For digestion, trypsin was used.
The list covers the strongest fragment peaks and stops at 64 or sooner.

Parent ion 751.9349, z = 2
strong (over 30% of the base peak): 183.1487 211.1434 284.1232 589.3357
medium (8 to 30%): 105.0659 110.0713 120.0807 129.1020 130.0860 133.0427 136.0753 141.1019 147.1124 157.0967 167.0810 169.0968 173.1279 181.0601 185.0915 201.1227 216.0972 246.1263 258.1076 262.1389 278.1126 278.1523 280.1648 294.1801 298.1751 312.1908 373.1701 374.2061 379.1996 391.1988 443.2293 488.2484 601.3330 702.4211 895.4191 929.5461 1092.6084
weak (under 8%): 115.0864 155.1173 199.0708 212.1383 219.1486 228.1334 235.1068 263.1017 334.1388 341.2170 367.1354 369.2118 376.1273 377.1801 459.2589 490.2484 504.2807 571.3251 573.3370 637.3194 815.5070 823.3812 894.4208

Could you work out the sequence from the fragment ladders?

Precursor m/z 751.9349, charge 2+, neutral mass 1501.855 Da.

y series, read from the C-terminus, beginning at water plus a proton (19.018):
y1 147.1124: +128.0946 = K
y2 278.1523: +131.0399 = M
y3 379.1996: +101.0473 = T
y5 589.3357: +210.1361 = a mass that would fit L/I + P
y6 702.4211: +113.0854 = L/I
y7 815.5070: +113.0859 = L/I
y8 929.5461: +114.0391 = N
y9 1092.6084: +163.0623 = Y
Remainder from the last y ion to MH+: 410.25 = residues left unassigned

Stepping through the b ions from the N-terminus, beginning from a proton (1.007):
b2 201.1227: +200.1154 = a mass that would fit L/I + S, or T + V
b3 298.1751: +97.0524 = P

Between the cleavages of b 298.1751 and y 1092.6084, by the precursor mass: 113.09 = L/I

These singly charged ions give only part of the sequence: (200.1154 Da)PLYNLL(210.1361 Da)TMK. L is written for L/I.

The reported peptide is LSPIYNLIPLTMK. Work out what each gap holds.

- LS: calculated 200.116, observed 200.1154
- PL: calculated 210.137, observed 210.1361
Its calculated mass is 1501.858 Da, and the precursor gives 1501.855.

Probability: 99%
Marked peaks:
147.1124: y(1)
278.1523: y(2)
379.1996: y(3)
589.3357: y(5)
702.4211: y(6)
815.5070: y(7)
929.5461: y(8)
1092.6084: y(9)
201.1227: b(2)
298.1751: b(3)
129.1020: y(1)-18
130.0860: y(1)-17
571.3251: y(5)-18
280.1648: b(3)-18
173.1279: a(2)
294.1801: internal-PLT-18
312.1908: internal-PLT
341.2170: internal-NLI
374.2061: internal-PIY
391.1988: internal-IYN
443.2293: internal-PLTM
488.2484: internal-PIYN
504.2807: internal-IYNL
601.3330: internal-PIYNL
136.0753: imm(Y)